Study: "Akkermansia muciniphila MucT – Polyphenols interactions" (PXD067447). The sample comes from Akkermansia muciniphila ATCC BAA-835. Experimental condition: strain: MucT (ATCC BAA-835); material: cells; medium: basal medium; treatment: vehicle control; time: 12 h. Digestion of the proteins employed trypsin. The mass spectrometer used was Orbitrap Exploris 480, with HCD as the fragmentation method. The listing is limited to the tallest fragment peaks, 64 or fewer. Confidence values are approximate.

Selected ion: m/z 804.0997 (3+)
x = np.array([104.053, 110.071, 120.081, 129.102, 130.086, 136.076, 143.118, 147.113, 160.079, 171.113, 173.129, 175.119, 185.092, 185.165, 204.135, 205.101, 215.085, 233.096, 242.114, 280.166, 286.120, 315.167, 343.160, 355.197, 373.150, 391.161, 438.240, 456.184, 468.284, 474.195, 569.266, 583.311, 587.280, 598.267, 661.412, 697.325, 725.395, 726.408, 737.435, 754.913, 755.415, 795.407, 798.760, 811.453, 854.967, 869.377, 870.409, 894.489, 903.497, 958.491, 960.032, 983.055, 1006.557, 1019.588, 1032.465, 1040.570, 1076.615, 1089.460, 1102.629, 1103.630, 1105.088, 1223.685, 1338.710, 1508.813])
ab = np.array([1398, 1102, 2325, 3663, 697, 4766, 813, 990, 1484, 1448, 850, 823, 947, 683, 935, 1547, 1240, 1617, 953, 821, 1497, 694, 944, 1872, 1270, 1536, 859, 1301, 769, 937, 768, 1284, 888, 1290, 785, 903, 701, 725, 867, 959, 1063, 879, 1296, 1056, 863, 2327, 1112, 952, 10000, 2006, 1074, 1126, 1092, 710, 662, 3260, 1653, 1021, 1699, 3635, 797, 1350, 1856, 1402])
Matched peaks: imm M = 104.053, imm F = 120.081, y1-H2O = 129.102, y1-NH3 = 130.086, internal-IG-CO = 143.118, y1 = 147.113, internal-IG = 171.113, y3(2+) = 173.129, internal-PS = 185.092, a2 = 205.101, b2-H2O = 215.085, b2 = 233.096, b3-H2O = 286.120, internal-PSIG = 355.197, b4-H2O = 373.150, b4 = 391.161, internal-PSIGI = 468.284, b5-H2O = 474.195, internal-PSIGID = 583.311, b6-H2O = 587.280, y6 = 661.412, y14(2+) = 726.408, y15(2+) = 754.913, y15(2+) isotope = 755.415, y16(2+) = 811.453, y17(2+) = 854.967, y18-H2O(2+) = 894.489, y18(2+) = 903.497, y19(2+) = 960.032, y10 = 1019.588, y11 = 1076.615, y12 = 1223.685, y13 = 1338.710, y15 = 1508.813
Candidate: MTASTIPSIGIDFGGTSIKMGVVK (99%)
Modifications: none
Chemical formula: C106H180N26O33S2
Theoretical neutral mass: 2409.2648 Da
Precursor error: +5.2 ppm
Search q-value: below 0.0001
From protein: ROK family protein (Amuc_0097, B2ULP8)